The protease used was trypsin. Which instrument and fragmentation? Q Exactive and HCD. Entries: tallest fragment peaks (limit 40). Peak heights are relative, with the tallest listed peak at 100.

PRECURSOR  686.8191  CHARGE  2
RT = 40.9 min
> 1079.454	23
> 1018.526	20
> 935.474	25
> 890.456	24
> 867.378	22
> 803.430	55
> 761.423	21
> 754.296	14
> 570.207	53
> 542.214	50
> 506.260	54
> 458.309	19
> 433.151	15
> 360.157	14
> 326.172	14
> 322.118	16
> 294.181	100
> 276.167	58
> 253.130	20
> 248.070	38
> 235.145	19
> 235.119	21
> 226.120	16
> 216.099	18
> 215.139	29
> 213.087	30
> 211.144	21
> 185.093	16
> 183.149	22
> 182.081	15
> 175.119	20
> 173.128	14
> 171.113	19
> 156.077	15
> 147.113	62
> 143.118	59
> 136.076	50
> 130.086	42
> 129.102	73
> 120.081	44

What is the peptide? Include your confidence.
SC(+57.02)GQHPSLPDFK, probability 99%

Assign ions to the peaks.
120.08 [immonium F], 129.10 [y1-H2O], 130.09 [y1-NH3], 147.11 [y1], 183.15 [int LP-CO], 185.09 [int PS], 211.14 [int LP], 213.09 [int PD], 235.12 [int HP], 248.07 [b2], 294.18 [y2], 326.17 [int LPD], 360.16 [int PDF], 433.15 [b4], 506.26 [y4], 542.21 [a5], 570.21 [b5], 754.30 [b7], 803.43 [y7], 867.38 [b8], 1079.45 [b10]

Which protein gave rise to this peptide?
Mucin-2 (Fcgbpl1, E9PVG8), residues 477 to 488.

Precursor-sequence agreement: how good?
Since the calculated m/z is 686.8193, the error works out to -0.4 ppm.